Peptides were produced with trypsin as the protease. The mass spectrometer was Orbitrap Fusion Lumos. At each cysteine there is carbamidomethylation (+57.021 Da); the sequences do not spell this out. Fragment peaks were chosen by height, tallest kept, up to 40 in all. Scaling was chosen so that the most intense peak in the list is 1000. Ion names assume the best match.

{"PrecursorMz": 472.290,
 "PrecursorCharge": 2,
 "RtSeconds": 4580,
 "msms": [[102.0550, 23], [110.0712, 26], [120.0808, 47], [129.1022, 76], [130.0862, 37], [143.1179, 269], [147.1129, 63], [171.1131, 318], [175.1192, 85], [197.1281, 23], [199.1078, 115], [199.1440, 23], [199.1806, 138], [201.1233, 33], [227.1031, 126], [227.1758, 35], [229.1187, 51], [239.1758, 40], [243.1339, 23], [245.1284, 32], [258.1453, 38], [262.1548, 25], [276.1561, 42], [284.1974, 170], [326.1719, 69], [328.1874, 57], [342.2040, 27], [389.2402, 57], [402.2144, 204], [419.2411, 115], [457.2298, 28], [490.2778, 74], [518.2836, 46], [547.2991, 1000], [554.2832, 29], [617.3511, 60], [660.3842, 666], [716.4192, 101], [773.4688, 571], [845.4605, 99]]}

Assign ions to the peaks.
y1	175.1192
y3	419.2411
y4	490.2778
y5	547.2991
y6	660.3842
y7	773.4688
b2	171.1131
b3	284.1974
y3-NH3	402.2144
a2	143.1179
internal-LL-CO	199.1806
internal-LL	227.1758
internal-PF	245.1284
Imm-F	120.0808

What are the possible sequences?
AVLLGAPFR (confidence 99%)

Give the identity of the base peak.
The identity of the m/z 547.2991 peak is y5: the last 5 residues (GAPFR), charge 1+.

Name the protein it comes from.
Glucosidase II subunit alpha (g.32594, A0A1B6GNL0, Cuerna arida), residues 140 to 148.

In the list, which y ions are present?
y1, y3, y4, y5, y6 and y7.

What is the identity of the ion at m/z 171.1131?
The identity of the m/z 171.1131 peak is b2: the first 2 residues (AV), charge 1+.